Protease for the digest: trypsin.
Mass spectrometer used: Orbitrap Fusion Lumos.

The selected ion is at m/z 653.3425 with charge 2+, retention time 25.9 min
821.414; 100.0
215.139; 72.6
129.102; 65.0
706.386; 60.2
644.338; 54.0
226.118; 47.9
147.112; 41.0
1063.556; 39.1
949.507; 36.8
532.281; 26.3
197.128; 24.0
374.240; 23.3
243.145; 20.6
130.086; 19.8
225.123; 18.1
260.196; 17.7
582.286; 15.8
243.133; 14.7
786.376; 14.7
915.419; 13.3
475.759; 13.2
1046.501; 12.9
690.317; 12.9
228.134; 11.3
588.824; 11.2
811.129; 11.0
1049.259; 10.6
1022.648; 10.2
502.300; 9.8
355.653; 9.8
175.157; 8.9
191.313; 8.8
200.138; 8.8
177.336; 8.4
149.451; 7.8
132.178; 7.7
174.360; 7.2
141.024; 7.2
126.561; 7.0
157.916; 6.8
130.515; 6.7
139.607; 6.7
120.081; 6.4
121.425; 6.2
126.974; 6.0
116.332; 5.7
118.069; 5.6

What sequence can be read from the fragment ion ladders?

Given a precursor m/z of 653.3425 and a charge of 2+, the neutral mass equals 1304.670 Da.

y series, C-terminal residue first, counted from water plus a proton (19.018):
y1 147.112: +128.094 = K
y2 260.196: +113.084 = L/I
y3 374.240: +114.044 = N
y4 502.300: +128.060 = Q
y6 706.386: +204.086 = a gap, perhaps F + G
y7 821.414: +115.028 = D
y8 949.507: +128.093 = K
y9 1063.556: +114.049 = N
Last y ion to MH+: 242.12 = a gap, perhaps E + L/I, or K + N

Starting from a proton (1.007), the b series reads from the N-terminus:
b2 243.133: +242.126 = a gap, perhaps E + L/I, or K + N
b ion 1046.501: +803.368 = an unassigned stretch
From: last b ion; to: whole peptide (MH+ - H2O); difference: 241.17 = a gap, perhaps K + L/I

Together the steps give <242.126>NKD<204.086>QNLK, with each open stretch written as its mass. Read L as L or I.

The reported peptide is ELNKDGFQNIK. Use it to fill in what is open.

The gap of 242.126 is EL, calculated 242.127.
The gap of 204.086 is GF, calculated 204.090.
The peptide's calculated mass is 1304.672 Da.

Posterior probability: 0.99
Interpreted peaks: imm(F) 120.081, y1-H2O 129.102, y1-NH3 130.086, y1 147.112, int. LN-CO 200.138, a2 215.139, b2-H2O 225.123, int. LN 228.134, b2 243.133, int. NK 243.145, y2 260.196, y3 374.240, y4 502.300, y9²⁺ 532.281, b5-H2O 582.286, y10²⁺ 588.824, precursor-H2O²⁺ 644.338, y6 706.386, b7-H2O 786.376, y7 821.414, b8-NH3 915.419, y8 949.507, b9 1046.501, y9 1063.556